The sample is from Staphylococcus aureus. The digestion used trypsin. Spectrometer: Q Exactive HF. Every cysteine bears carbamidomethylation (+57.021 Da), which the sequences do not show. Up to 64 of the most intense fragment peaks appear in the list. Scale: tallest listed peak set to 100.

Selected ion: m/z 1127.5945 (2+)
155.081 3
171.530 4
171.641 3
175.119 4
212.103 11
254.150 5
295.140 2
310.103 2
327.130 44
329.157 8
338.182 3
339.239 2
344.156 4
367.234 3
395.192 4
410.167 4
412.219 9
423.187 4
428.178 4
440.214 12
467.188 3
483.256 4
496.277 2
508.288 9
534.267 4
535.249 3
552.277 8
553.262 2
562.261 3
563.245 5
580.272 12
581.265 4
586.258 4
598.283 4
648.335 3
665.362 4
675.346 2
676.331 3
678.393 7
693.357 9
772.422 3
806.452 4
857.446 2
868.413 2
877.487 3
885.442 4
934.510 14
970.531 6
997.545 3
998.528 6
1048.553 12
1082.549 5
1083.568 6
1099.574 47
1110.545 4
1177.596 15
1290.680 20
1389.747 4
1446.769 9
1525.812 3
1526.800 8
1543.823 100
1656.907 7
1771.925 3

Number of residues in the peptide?
Its length is 22 residues.

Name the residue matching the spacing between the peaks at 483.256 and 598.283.
The gap amounts to 115.027; the matching residue is aspartate (D) at residue mass 115.027.

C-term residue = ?
Residue: arginine (R).

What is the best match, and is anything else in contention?
IGTPNDLPGVIENGAQGIGLYR [99%]

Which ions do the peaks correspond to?
175.119 (y1), 338.182 (y2), 508.288 (y4), 678.393 (y6), 806.452 (y7), 877.487 (y8), 934.510 (y9), 1048.553 (y10), 1177.596 (y11), 1290.680 (y12), 1389.747 (y13), 1446.769 (y14), 1543.823 (y15), 772.422 (y15^2+), 1656.907 (y16), 1771.925 (y17), 483.256 (b5), 598.283 (b6), 1525.812 (y15-H2O), 1526.800 (y15-NH3), 254.150 (b3-H2O), 580.272 (b6-H2O), 693.357 (b7-H2O), 155.081 (internal PG), 212.103 (internal PN), 327.130 (internal PND), 367.234 (internal LPGV), 428.178 (internal TPND), 440.214 (internal PNDL), 496.277 (internal PGVIE)